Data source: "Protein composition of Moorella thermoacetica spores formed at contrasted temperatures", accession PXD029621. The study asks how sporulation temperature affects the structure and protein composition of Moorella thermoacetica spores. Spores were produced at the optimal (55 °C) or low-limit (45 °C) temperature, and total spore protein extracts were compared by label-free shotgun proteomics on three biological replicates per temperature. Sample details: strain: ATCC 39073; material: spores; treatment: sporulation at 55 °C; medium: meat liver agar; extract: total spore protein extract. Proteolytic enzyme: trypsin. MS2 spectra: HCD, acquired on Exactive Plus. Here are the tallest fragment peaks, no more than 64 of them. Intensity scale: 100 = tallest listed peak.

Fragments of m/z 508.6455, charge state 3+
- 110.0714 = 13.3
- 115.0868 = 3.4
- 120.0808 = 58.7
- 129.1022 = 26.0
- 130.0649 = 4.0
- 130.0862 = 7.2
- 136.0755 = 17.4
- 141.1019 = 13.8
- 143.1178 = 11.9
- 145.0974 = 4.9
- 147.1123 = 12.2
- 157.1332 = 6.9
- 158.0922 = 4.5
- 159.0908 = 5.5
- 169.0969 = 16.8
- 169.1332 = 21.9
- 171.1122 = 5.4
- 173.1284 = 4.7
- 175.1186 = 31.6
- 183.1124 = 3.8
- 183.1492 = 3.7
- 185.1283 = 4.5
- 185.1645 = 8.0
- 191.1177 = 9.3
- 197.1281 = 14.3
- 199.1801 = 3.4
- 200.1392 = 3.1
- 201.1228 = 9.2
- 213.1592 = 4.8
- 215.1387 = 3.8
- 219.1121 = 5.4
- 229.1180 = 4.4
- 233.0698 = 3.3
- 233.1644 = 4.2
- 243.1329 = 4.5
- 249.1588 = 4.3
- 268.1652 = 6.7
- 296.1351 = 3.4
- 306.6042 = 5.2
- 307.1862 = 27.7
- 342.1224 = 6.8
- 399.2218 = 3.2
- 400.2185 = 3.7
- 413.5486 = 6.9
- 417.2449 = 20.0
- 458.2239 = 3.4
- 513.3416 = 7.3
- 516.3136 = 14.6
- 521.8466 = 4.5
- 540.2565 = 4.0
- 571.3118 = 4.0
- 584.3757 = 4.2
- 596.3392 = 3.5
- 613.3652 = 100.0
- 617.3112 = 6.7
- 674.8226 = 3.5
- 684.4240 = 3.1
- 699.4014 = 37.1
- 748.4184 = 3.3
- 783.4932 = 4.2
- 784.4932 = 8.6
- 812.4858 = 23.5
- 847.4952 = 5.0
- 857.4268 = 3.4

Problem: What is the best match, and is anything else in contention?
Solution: KITAVADLVPVLER
Match probability: 99%

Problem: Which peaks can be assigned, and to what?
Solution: 613.37 y5, 699.40 b7, 175.12 y1, 307.19 y5^2, 812.49 b8, 169.13 int VP-CO, 417.24 y3, 516.31 y4, 197.13 int VP, 143.12 int AV-CO, 201.12 int DL-CO, 784.49 a8, 185.16 int LV-CO, 513.34 b5, 171.11 int AV, 213.16 int LV, 158.09 y1-NH3, 243.13 int LE, 229.12 int DL, 584.38 b6, 215.14 int IT, 400.22 y3-NH3, 596.34 y5-NH3, 399.22 int VADL

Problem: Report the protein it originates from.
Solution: Chaperonin GroEL 2 (groEL2, Q2RGL8), residues 224 to 237; it is shared, with other genes numbering 1.